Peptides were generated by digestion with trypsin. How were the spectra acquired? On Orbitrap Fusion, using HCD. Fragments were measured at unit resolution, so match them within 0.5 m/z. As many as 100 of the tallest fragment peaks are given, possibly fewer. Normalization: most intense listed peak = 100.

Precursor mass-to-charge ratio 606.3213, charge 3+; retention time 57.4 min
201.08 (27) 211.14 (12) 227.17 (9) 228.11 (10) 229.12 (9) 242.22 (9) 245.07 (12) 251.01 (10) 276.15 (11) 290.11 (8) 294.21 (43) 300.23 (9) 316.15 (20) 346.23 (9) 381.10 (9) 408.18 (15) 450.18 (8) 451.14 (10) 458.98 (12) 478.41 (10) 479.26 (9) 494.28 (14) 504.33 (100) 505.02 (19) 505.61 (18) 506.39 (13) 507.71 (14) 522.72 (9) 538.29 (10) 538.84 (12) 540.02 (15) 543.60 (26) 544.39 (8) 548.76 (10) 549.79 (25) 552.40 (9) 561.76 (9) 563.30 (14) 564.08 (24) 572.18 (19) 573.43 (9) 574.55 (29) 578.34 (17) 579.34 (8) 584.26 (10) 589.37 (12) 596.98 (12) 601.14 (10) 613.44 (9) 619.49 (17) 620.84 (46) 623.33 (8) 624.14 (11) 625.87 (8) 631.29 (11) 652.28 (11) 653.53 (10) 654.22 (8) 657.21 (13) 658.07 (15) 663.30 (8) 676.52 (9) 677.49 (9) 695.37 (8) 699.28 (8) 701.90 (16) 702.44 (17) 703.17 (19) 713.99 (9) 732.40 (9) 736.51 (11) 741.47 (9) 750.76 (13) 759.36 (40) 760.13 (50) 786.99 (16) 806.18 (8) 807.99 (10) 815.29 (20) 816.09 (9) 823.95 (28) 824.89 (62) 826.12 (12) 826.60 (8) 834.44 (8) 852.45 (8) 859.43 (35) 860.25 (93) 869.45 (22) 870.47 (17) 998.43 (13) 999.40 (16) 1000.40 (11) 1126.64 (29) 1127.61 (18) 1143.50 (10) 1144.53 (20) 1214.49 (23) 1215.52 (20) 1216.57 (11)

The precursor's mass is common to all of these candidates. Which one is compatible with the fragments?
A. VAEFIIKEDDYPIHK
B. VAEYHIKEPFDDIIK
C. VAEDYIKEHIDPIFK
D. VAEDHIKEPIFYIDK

Candidate C: VAEDYIKEHIDPIFK. Match counts for b and y ions: 7 for A, 9 for B, 17 for C and 8 for D.

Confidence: 99%
Fragment matches:
m/z 276.15: y2-H2O
m/z 294.21: y2
m/z 300.23: b3
m/z 504.33: y4
m/z 564.08: y9++
m/z 578.34: b5
m/z 579.34: b5 isotope
m/z 619.49: y5
m/z 620.84: y10++
m/z 663.30: a6
m/z 701.90: y11++
m/z 732.40: y6
m/z 759.36: y12++
m/z 823.95: y13++
m/z 859.43: y14++
m/z 869.45: y7
m/z 998.43: y8
m/z 1126.64: y9
m/z 1127.61: y9 isotope